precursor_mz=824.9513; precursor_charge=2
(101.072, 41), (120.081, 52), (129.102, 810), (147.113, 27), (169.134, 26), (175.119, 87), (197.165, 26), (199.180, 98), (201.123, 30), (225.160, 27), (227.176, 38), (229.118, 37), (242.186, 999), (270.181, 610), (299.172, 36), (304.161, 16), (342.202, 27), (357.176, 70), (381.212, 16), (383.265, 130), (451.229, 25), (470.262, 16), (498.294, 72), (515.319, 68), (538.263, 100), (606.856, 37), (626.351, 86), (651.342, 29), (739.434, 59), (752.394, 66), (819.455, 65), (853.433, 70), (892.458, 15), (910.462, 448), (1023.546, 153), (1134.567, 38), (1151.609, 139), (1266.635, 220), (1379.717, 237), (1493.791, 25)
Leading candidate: [Carbamidomethyl]-VLLDQLGTTISFER
ID confidence: 0.70
Ion assignments:
(101.072, 41) imm Q, (120.081, 52) imm F, (129.102, 810) a1, (147.113, 27) n/a, (169.134, 26) n/a, (175.119, 87) y1, (197.165, 26) n/a, (199.180, 98) int LL-CO, (201.123, 30) int IS, (225.160, 27) n/a, (227.176, 38) int LL, (229.118, 37) int LD, (242.186, 999) a2, (270.181, 610) b2, (299.172, 36) int QLG, (304.161, 16) y2, (342.202, 27) int LLD, (357.176, 70) int LDQ, (381.212, 16) n/a, (383.265, 130) b3, (451.229, 25) y3, (470.262, 16) int LLDQ, (498.294, 72) b4, (515.319, 68) n/a, (538.263, 100) y4, (606.856, 37) n/a, (626.351, 86) b5, (651.342, 29) y5, (739.434, 59) b6, (752.394, 66) y6, (819.455, 65) n/a, (853.433, 70) y7, (892.458, 15) y8-H2O, (910.462, 448) y8, (1023.546, 153) y9, (1134.567, 38) n/a, (1151.609, 139) y10, (1266.635, 220) y11, (1379.717, 237) y12, (1493.791, 25) n/a

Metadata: Derived from Homo sapiens. Recorded for this sample: material: HDL from plasma; clinical group: hemodialysis, non-diabetic. Digest: trypsin. For these measurements the instrument was Q Exactive.